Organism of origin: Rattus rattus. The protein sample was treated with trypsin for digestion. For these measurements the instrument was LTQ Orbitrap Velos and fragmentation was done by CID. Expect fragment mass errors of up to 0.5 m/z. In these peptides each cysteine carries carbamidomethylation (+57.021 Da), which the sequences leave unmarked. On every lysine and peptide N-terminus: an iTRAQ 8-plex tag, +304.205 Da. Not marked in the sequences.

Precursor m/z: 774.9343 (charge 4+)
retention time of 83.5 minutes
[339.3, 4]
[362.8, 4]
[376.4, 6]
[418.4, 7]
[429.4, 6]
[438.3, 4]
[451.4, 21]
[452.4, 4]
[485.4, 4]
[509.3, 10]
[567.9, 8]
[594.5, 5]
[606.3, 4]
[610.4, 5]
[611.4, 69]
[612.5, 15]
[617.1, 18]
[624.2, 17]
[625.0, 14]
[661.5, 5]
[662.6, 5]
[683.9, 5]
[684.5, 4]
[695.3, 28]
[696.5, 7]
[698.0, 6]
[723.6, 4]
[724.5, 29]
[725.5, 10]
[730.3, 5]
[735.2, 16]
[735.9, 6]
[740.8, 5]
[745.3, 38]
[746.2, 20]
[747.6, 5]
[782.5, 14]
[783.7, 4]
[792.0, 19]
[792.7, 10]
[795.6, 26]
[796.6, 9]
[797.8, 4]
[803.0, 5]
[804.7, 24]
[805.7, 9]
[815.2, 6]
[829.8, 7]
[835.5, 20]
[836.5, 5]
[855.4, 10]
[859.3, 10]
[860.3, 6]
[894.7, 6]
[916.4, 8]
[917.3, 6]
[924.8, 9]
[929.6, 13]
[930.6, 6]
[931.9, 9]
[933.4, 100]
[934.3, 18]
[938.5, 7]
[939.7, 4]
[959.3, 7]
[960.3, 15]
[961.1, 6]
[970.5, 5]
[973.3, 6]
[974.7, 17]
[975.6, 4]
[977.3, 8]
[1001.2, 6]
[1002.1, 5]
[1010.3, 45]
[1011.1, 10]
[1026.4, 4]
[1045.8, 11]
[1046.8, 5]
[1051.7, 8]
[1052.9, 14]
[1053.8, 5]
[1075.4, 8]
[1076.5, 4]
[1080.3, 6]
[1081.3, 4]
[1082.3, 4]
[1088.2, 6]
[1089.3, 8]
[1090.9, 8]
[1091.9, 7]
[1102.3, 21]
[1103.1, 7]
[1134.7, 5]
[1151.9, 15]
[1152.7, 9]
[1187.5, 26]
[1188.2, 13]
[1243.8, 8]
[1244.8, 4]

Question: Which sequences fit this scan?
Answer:
1. LFEDELTLDNLTRPQLVALCK (confidence 99%)

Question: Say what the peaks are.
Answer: b1 418.4 | y1 451.4 | y1 13C 452.4 | y2 611.4 | y2 13C 612.5 | y8^2 617.1 | y3 724.5 | y3 13C 725.5 | y10^2 745.3 | y4 795.6 | y4 13C 796.6 | b11^2 804.7 | b12^2 855.4 | y12^2 859.3 | y5 894.7 | b13^2 933.4 | b5 938.5 | b5 13C 939.7 | b15^2 1045.8 | b6 1051.7 | y16^2 1080.3 | b16^2 1102.3 | b7-H2O 1134.7 | b17^2 1151.9 | b18^2 1187.5 | b19^2 1243.8

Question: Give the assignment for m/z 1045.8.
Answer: The identity of the m/z 1045.8 peak is b15^2: the first 15 residues (LFEDELTLDNLTRPQ), charge 2+.